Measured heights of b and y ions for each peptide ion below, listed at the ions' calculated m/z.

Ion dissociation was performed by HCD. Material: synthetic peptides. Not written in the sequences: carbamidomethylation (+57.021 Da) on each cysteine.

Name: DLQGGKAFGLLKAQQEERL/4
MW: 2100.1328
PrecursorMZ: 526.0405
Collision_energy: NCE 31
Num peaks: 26
132.102 29 y1
229.118 39 b2
288.203 2 y2
357.177 5 b3
417.246 7 y3
437.225 2 y7^2+
501.272 16 y8^2+
544.314 5 y14^3+
546.288 7 y4
557.814 20 y9^2+
563.321 9 y15^3+
582.328 100 y16^3+
614.356 9 y10^2+
614.856 4 b12^2+
625.015 79 y17^3+
642.867 30 y11^2+
657.353 4 b18^3+
670.352 5 b7
674.347 9 y5
716.401 21 y12^2+
751.920 20 y13^2+
802.405 7 y6
844.478 2 y15^2+
873.442 12 y7
874.442 5 b9
1001.537 4 y8

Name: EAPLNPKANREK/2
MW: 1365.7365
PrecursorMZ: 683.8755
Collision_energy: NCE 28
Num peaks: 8
478.767 4 y8^2+
525.267 4 b5
583.836 100 y10^2+
610.823 12 b11^2+
617.337 4 y5
619.354 16 y11^2+
842.484 36 y7
956.527 8 y8

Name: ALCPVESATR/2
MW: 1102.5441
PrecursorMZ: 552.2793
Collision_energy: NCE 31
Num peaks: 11
175.119 3 y1
185.128 10 b2
345.159 15 b3
347.204 2 y3
380.203 14 y7^2+
434.236 10 y4
460.219 36 y8^2+
563.278 14 y5
662.347 9 y6
759.400 100 y7
919.430 17 y8

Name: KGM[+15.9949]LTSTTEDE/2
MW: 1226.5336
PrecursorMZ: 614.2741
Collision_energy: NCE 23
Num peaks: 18
148.060 42 y1
263.087 100 y2
333.159 4 b3
392.130 17 y3
446.243 13 b4
483.234 5 b9^2+
493.178 13 y4
540.747 30 b10^2+
547.291 23 b5
594.225 6 y5
634.323 10 b6
681.257 10 y6
735.371 21 b7
782.305 5 y7
836.418 29 b8
895.389 1 y8
965.461 77 b9
1080.488 42 b10

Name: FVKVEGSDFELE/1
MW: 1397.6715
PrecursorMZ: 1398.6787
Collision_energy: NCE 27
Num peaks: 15
247.144 7 b2
375.239 23 b3
474.307 65 b4
537.255 6 y4
603.350 83 b5
660.372 25 b6
747.404 25 b7
796.336 8 y7
862.430 80 b8
925.379 26 y8
1009.499 43 b9
1024.447 22 y9
1138.542 97 b10
1152.542 69 y10
1251.626 100 b11

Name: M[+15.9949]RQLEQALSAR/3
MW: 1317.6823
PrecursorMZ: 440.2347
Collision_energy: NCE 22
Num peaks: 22
175.119 7 y1
216.605 6 b3^2+
223.640 9 y4^2+
246.156 9 y2
273.147 8 b4^2+
304.144 3 b2
323.188 9 y6^2+
333.188 66 y3
337.668 45 b5^2+
401.697 44 b6^2+
432.202 28 b3
437.216 38 b7^2+
446.272 93 y4
493.758 3 b8^2+
517.309 100 y5
537.274 2 b9^2+
545.286 45 b4
645.368 63 y6
674.329 55 b5
774.410 9 y7
802.388 14 b6
873.425 18 b7

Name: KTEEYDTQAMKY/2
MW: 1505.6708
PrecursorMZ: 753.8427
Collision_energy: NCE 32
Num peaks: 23
182.081 7 y1
230.150 14 b2
310.176 100 y2
359.193 10 b3
434.190 10 b7^2+
441.217 21 y3
488.235 14 b4
498.219 3 b8^2+
512.254 17 y4
533.738 7 b9^2+
640.312 7 y5
651.298 14 b5
741.360 21 y6
766.325 41 b6
856.387 17 y7
867.373 17 b7
995.432 31 b8
1019.450 21 y8
1066.469 59 b9
1148.493 14 y9
1197.509 38 b10
1277.535 17 y10
1378.583 17 y11

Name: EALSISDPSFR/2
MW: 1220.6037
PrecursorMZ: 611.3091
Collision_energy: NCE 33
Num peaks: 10
175.119 3 y1
201.087 25 b2
314.171 5 b3
401.203 4 b4
506.272 100 y4
621.299 6 y5
708.331 42 y6
821.415 19 y7
908.447 38 y8
1021.531 8 y9

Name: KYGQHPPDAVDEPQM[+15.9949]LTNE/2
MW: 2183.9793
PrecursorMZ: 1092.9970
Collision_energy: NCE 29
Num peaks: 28
262.103 10 y2
292.166 3 b2
363.151 12 y3
476.235 8 y4
477.246 5 b4
604.788 5 b11^2+
614.305 100 b5
623.271 9 y5
669.310 11 b12^2+
711.357 10 b6
717.836 6 b13^2+
751.329 2 y6
781.865 35 b14^2+
848.382 38 y7
855.383 52 b15^2+
911.925 40 b16^2+
923.437 20 b8
947.418 2 y17^2+
962.449 27 b17^2+
977.424 11 y8
994.474 10 b9
1019.470 16 b18^2+
1028.949 3 y18^2+
1191.520 3 y10
1208.569 30 b11
1337.612 37 b12
1562.723 2 b14
1571.689 3 y14

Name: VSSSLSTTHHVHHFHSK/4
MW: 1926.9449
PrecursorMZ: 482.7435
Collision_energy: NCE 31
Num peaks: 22
147.113 21 y1
187.108 20 b2
234.145 18 y2
328.169 4 y5^2+
371.204 21 y3
485.573 6 y12^3+
514.762 13 y8^2+
518.272 11 y4
523.267 14 y13^3+
552.278 5 y14^3+
581.289 13 y15^3+
583.292 14 y9^2+
633.816 19 y10^2+
637.318 10 b12^2+
655.331 18 y5
684.339 28 y11^2+
727.855 100 y12^2+
784.397 37 y13^2+
792.390 16 y6
827.914 29 y14^2+
891.458 5 y7
1028.517 12 y8